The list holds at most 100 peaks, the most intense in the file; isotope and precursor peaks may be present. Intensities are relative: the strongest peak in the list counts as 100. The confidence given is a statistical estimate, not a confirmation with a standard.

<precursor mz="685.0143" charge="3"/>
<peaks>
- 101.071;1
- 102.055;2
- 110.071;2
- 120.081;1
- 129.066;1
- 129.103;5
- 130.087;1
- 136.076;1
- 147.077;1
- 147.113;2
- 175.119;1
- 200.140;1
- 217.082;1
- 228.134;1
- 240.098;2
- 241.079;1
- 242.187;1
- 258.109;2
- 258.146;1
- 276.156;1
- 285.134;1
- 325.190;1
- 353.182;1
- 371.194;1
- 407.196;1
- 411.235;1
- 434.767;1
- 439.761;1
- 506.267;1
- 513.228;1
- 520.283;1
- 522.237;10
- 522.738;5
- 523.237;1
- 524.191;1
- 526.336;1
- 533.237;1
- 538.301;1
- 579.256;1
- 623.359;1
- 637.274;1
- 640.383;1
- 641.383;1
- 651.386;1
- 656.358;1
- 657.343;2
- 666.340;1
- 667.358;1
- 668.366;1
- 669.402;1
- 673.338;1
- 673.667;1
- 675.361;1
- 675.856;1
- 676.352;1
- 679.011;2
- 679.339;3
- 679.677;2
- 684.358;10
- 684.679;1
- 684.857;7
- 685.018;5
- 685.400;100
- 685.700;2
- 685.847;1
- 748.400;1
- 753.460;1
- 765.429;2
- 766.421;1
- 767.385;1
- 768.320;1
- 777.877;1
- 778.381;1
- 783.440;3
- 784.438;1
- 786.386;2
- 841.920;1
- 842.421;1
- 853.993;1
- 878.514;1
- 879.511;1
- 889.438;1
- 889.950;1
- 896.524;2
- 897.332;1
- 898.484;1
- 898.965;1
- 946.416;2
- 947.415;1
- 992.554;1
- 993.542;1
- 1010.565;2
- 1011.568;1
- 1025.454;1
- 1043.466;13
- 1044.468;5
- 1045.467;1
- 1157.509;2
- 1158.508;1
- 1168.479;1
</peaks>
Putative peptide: EQLKGINLNPC[+57.0215]EHIMEK, probability 99%
Elemental formula: C87H145N25O28S2
Theoretical neutral mass: 2052.0132 Da
Share of listed intensity explained: 43%
What each peak is: 147.113 [y1], 276.156 [y2], 407.196 [y3], 520.283 [y4], 657.343 [y5], 786.386 [y6], 946.416 [y7], 1043.466 [y8], 522.237 [y8++], 1157.509 [y9], 579.256 [y9++], 777.877 [y13++], 841.920 [y14++], 258.109 [b2], 371.194 [b3], 669.402 [b6], 783.440 [b7], 896.524 [b8], 1010.565 [b9], 767.385 [b13++], 889.438 [b15++], 129.103 [y1-H2O], 130.087 [y1-NH3], 258.146 [y2-H2O], 1025.454 [y8-H2O], 513.228 [y8-H2O++], 889.950 [y15-NH3++], 240.098 [b2-H2O], 241.079 [b2-NH3], 353.182 [b3-H2O], 538.301 [b5-H2O], 651.386 [b6-H2O], 765.429 [b7-H2O], 878.514 [b8-H2O], 439.761 [b8-H2O++], 992.554 [b9-H2O], 993.542 [b9-NH3], 102.055 [a1], 679.011 [parent-H2O+++], 685.018 [parent+++], 200.140 [int. IN-CO], 228.134 [int. IN], 242.187 [int. LK], 325.190 [int. LNP], 524.191 [int. PC[+57.0215]EH], 637.274 [int. PC[+57.0215]EHI], 768.320 [int. PC[+57.0215]EHIM], 101.071 [imm(Q)], 110.071 [imm(H)], 522.738 [y8++ M+1], 523.237 [y8++ M+2], 679.339 [parent-H2O+++ M+1], 679.677 [parent-H2O+++ M+2], 778.381 [y13++ M+1], 784.438 [b7 M+1], 842.421 [y14++ M+1], 879.511 [b8-H2O M+1], 947.415 [y7 M+1], 1011.568 [b9 M+1], 1044.468 [y8 M+1], 1045.467 [y8 M+2], 1158.508 [y9 M+1]

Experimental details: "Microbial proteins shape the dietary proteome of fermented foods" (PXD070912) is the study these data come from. Recorded for this sample: material: tempeh; extract: SDS lysate, S-Trap tryptic peptides. Proteins were digested with trypsin. Note that the data were acquired on Orbitrap Exploris 480 with HCD fragmentation.